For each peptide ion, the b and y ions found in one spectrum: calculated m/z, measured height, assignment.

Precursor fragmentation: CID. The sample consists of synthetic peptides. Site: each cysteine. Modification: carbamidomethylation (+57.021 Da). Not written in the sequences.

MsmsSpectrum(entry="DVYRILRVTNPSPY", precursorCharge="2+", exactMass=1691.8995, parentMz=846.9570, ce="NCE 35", peaks={279.134: (15, "y2"), 366.166: (2, "y3"), 458.772: (2, "b7++"), 463.219: (4, "y4"), 534.267: (6, "b4"), 558.830: (3, "b9++"), 577.262: (2, "y5"), 615.851: (11, "b10++"), 647.351: (3, "b5"), 658.378: (4, "y11++"), 664.378: (4, "b11++"), 678.309: (1, "y6"), 707.894: (26, "b12++"), 739.909: (6, "y12++"), 756.420: (7, "b13++"), 760.435: (6, "b6"), 777.378: (2, "y7"), 789.444: (100, "y13++"), 916.536: (4, "b7"), 933.479: (4, "y8"), 1015.605: (1, "b8"), 1046.563: (7, "y9"), 1116.652: (2, "b9"), 1159.647: (12, "y10"), 1230.695: (2, "b10")})

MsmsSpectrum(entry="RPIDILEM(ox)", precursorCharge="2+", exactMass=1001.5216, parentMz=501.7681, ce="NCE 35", peaks={166.053: (27, "y1"), 254.161: (5, "b2"), 295.096: (26, "y2"), 354.724: (2, "b6++"), 367.245: (9, "b3"), 408.180: (24, "y3"), 419.245: (9, "b7++"), 482.272: (9, "b4"), 521.264: (4, "y4"), 595.356: (38, "b5"), 636.291: (5, "y5"), 708.440: (100, "b6"), 749.375: (3, "y6"), 837.483: (90, "b7")})

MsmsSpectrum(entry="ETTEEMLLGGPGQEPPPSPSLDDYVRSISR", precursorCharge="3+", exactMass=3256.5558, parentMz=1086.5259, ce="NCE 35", peaks={498.267: (1, "y8++"), 555.781: (2, "y9++"), 704.365: (13, "y12++"), 796.407: (6, "y14++"), 834.355: (3, "b7"), 844.934: (9, "y15++"), 880.500: (2, "y7"), 893.460: (100, "y16++"), 947.439: (7, "b8"), 957.981: (11, "y17++"), 995.527: (3, "y8"), 1004.461: (8, "b9"), 1022.011: (1, "y18++"), 1050.521: (3, "y19++"), 1061.482: (6, "b10"), 1099.048: (17, "y20++"), 1127.559: (41, "y21++"), 1156.069: (87, "y22++"), 1212.611: (24, "y23++"), 1269.153: (10, "y24++"), 1334.674: (7, "y25++"), 1343.615: (3, "b13"), 1399.195: (4, "y26++"), 1463.716: (2, "y27++"), 1472.657: (18, "b14"), 1498.713: (2, "b28++"), 1514.240: (2, "y28++"), 1542.229: (1, "b29++"), 1850.848: (2, "b18")})

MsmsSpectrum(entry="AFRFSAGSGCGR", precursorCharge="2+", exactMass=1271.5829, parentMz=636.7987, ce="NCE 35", peaks={219.113: (5, "b2"), 232.140: (1, "y2"), 332.645: (1, "y7++"), 340.679: (2, "b6++"), 375.214: (21, "b3"), 376.161: (7, "y8++"), 392.171: (2, "y3"), 412.706: (1, "b8++"), 441.217: (4, "b9++"), 449.193: (8, "y4"), 521.232: (2, "b10++"), 522.282: (8, "b4"), 527.746: (7, "y10++"), 536.225: (11, "y5"), 549.743: (100, "b11++"), 593.246: (34, "y6"), 601.280: (17, "y11++"), 609.314: (27, "b5"), 664.283: (19, "y7"), 680.352: (9, "b6"), 737.373: (5, "b7"), 751.315: (35, "y8"), 824.405: (9, "b8"), 881.426: (11, "b9"), 898.384: (57, "y9"), 1041.457: (10, "b10"), 1054.485: (2, "y10"), 1098.479: (10, "b11")})

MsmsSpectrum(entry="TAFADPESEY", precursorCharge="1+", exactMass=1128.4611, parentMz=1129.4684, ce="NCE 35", peaks={398.156: (1, "y3"), 506.225: (3, "b5"), 624.251: (63, "y5"), 732.320: (11, "b7"), 739.278: (11, "y6"), 810.315: (4, "y7"), 819.352: (16, "b8"), 948.395: (100, "b9"), 957.384: (19, "y8")})

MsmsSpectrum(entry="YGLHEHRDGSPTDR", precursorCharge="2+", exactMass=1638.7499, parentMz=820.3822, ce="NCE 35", peaks={471.235: (4, "b4"), 488.246: (5, "y4"), 520.747: (6, "y9++"), 575.278: (2, "y5"), 576.763: (2, "b10++"), 585.268: (1, "y10++"), 600.278: (20, "b5"), 632.300: (88, "y6"), 653.798: (4, "y11++"), 675.813: (2, "b12++"), 710.340: (4, "y12++"), 733.326: (17, "b13++"), 737.337: (7, "b6"), 738.851: (4, "y13++"), 747.327: (20, "y7"), 893.438: (7, "b7"), 1008.465: (100, "b8"), 1040.487: (10, "y9"), 1152.518: (4, "b10"), 1465.646: (82, "b13")})

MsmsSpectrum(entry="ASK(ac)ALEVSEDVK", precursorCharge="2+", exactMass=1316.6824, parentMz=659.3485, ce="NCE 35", peaks={246.181: (9, "y2"), 321.676: (2, "b6++"), 329.182: (20, "b3"), 338.679: (9, "y6++"), 361.208: (10, "y3"), 371.211: (2, "b7++"), 400.219: (31, "b4"), 414.727: (5, "b8++"), 459.743: (1, "y8++"), 479.248: (5, "b9++"), 490.251: (28, "y4"), 495.261: (25, "y9++"), 513.303: (38, "b5"), 536.761: (44, "b10++"), 577.283: (86, "y5"), 580.314: (64, "y10++"), 586.296: (3, "b11++"), 623.830: (26, "y11++"), 642.346: (48, "b6"), 676.351: (81, "y6"), 741.414: (41, "b7"), 805.394: (100, "y7"), 828.446: (18, "b8"), 918.478: (85, "y8"), 957.489: (8, "b9"), 989.515: (87, "y9"), 1072.516: (17, "b10"), 1159.620: (3, "y10"), 1171.584: (44, "b11")})

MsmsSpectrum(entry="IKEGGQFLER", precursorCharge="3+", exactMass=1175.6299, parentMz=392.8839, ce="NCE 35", peaks={175.119: (8, "y1"), 186.118: (2, "b3++"), 209.126: (6, "y3++"), 242.186: (17, "b2"), 243.140: (4, "b5++"), 282.661: (28, "y4++"), 304.162: (48, "y2"), 307.169: (23, "b6++"), 346.690: (2, "y5++"), 371.229: (6, "b3"), 375.201: (1, "y6++"), 380.703: (15, "b7++"), 417.246: (62, "y3"), 428.250: (4, "b4"), 437.245: (6, "b8++"), 468.233: (28, "y8++"), 485.272: (4, "b5"), 501.766: (5, "b9++"), 532.280: (100, "y9++"), 564.314: (58, "y4"), 613.330: (15, "b6"), 760.399: (7, "b7")})

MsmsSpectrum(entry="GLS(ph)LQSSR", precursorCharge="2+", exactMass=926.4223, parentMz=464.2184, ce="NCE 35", peaks={171.113: (24, "b2"), 175.119: (12, "y1"), 239.124: (1, "y4++"), 262.151: (18, "y2"), 338.111: (23, "b3"), 349.183: (100, "y3"), 379.166: (8, "y6++"), 435.708: (47, "y7++"), 451.195: (8, "b4"), 477.242: (87, "y4"), 579.254: (31, "b5"), 590.326: (28, "y5"), 666.286: (2, "b6"), 753.318: (5, "b7"), 757.324: (64, "y6")})

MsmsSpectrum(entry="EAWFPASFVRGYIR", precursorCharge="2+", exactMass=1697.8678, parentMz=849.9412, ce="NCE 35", peaks={387.166: (9, "b3"), 451.266: (2, "y3"), 455.767: (1, "y7++"), 499.283: (3, "y8++"), 508.288: (11, "y4"), 534.235: (3, "b4"), 534.801: (15, "y9++"), 583.327: (19, "y10++"), 631.287: (2, "b5"), 656.862: (19, "y11++"), 664.389: (3, "y5"), 702.325: (3, "b6"), 706.343: (2, "b12++"), 749.901: (15, "y12++"), 762.885: (1, "b13++"), 763.457: (2, "y6"), 785.420: (100, "y13++"), 789.357: (1, "b7"), 910.526: (2, "y7"), 936.425: (1, "b8"), 997.558: (2, "y8"), 1068.595: (2, "y9"), 1165.648: (17, "y10"), 1191.595: (8, "b10"), 1248.616: (1, "b11"), 1312.716: (2, "y11"), 1411.679: (2, "b12"), 1524.763: (16, "b13")})

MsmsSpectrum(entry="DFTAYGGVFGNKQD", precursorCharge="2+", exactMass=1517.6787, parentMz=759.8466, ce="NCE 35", peaks={262.103: (8, "y2"), 263.103: (4, "b2"), 364.150: (10, "b3"), 390.198: (10, "y3"), 432.714: (2, "y8++"), 435.187: (10, "b4"), 504.241: (5, "y4"), 542.757: (2, "y10++"), 561.263: (36, "y5"), 578.275: (3, "y11++"), 598.251: (24, "b5"), 628.799: (25, "y12++"), 629.299: (26, "b12++"), 655.272: (9, "b6"), 693.328: (100, "b13++"), 702.333: (9, "y13++"), 708.331: (74, "y6"), 712.294: (7, "b7"), 807.400: (6, "y7"), 811.362: (42, "b8"), 864.421: (16, "y8"), 921.442: (47, "y9"), 958.430: (36, "b9"), 1015.452: (7, "b10"), 1084.506: (30, "y10"), 1129.495: (15, "b11"), 1155.543: (10, "y11"), 1256.591: (6, "y12"), 1257.590: (24, "b12")})

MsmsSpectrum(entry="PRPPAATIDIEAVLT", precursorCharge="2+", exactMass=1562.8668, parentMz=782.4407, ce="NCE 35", peaks={254.161: (4, "b2"), 332.218: (1, "y3"), 448.267: (2, "b4"), 460.253: (6, "b9++"), 516.795: (5, "b10++"), 519.304: (4, "b5"), 532.298: (1, "y5"), 581.317: (16, "b11++"), 590.341: (7, "b6"), 616.835: (100, "b12++"), 645.382: (2, "y6"), 666.370: (91, "b13++"), 691.389: (8, "b7"), 722.912: (78, "b14++"), 733.914: (2, "y14++"), 760.409: (18, "y7"), 804.473: (5, "b8"), 873.493: (1, "y8"), 919.500: (18, "b9"), 974.540: (1, "y9"), 1032.584: (10, "b10"), 1045.578: (1, "y10"), 1116.615: (2, "y11"), 1161.626: (6, "b11"), 1232.663: (9, "b12"), 1310.720: (6, "y13"), 1331.732: (14, "b13")})